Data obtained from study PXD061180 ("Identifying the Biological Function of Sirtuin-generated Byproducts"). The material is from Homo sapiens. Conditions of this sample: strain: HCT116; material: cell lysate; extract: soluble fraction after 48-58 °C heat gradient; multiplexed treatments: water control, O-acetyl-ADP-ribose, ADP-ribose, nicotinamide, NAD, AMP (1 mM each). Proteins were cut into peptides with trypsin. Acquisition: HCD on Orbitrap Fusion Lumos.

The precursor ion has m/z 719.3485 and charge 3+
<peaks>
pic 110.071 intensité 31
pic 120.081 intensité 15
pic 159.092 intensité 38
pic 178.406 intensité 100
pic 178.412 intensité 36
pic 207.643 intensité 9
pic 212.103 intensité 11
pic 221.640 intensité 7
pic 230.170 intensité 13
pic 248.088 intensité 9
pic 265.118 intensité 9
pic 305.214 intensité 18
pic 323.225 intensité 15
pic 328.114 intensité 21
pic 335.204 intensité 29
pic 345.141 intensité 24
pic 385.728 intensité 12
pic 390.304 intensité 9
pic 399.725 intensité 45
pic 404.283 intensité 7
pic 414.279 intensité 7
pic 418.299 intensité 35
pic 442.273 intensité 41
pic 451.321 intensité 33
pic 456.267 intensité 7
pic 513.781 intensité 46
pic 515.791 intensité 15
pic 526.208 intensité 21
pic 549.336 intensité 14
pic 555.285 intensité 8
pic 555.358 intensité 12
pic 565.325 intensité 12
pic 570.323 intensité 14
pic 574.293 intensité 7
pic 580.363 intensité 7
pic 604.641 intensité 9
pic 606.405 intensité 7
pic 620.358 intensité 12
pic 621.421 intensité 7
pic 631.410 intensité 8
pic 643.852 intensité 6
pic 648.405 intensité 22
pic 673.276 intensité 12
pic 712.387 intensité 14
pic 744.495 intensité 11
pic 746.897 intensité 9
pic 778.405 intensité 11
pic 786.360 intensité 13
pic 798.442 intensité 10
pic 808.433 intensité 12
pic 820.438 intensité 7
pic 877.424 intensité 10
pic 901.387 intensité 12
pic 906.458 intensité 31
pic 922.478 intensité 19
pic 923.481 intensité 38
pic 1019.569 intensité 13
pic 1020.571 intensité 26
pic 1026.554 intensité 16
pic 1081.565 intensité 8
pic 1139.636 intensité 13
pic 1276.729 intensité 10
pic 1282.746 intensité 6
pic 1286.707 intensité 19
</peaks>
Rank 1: [TMTpro]-HLNEIDLFHC[Carbamidomethyl]IDPND
Conf.: 99%
Mods: a TMTpro tag on the N-terminus and carbamidomethylation on C10; Molecular formula: C88[13C]7H143N23[15N]2O30S; Cleavages seen: 11 of 14; Protein: Prostaglandin E synthase 3 (PTGES3, Q15185); Location: 49-63; Protein's organism: Homo sapiens; Measured neutral mass: 2155.024 Da; Specificity: one end was not made by the enzyme; Order taken from the database: C10-D12, N14-D15
Peak identities:
513.781,b6++
399.725,b4++
442.273,b1
906.458,b12++
110.071,imm. H
335.204,b3++
345.141,y3
526.208,int(HC[Carbamidomethyl]ID)
328.114,y3-NH3
1286.707,b8
305.214,intact tag
1026.554,b6
120.081,imm. F
570.323,b7++
712.387,b9++
1139.636,b7
555.358,b2
798.442,b4
248.088,y2
414.279,a1
221.640,b1++
456.267,b5++
643.852,b8++